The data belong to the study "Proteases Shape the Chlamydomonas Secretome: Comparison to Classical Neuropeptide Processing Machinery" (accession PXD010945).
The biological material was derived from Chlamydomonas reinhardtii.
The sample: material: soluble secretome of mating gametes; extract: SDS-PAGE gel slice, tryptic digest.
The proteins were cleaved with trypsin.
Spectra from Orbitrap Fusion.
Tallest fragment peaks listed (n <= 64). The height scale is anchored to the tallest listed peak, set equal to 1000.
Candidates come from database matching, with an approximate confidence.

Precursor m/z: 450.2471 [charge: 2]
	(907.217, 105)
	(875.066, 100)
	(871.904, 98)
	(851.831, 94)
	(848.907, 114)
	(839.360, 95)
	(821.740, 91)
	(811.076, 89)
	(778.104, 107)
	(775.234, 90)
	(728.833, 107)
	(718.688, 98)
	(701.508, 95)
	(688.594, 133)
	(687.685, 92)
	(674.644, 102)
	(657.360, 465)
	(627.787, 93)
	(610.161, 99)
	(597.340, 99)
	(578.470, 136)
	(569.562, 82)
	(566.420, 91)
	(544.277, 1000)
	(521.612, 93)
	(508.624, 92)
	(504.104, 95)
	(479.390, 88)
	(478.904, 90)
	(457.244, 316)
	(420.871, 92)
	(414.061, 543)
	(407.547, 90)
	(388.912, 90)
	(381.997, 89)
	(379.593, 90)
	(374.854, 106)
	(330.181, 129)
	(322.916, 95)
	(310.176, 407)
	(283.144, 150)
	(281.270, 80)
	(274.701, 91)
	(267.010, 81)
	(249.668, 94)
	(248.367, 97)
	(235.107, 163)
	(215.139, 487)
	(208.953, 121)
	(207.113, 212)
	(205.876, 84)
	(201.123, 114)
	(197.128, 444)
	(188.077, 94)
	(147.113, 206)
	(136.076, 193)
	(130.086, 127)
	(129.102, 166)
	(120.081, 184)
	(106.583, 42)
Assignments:
147.113  y1
310.176  y2
457.244  y3
544.277  y4
657.360  y5
129.102  y1-18
130.086  y1-17
215.139  a2
120.081  immonium F
136.076  immonium Y
Proposed sequence: ELLSFYK (0.99)
Modified residues: none
Monoisotopic mass: 898.4800 Da
Precursor error: -0.4 ppm
Explained intensity: 38%
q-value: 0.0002
Organism: Chlamydomonas reinhardtii
Observed mass: 898.480 Da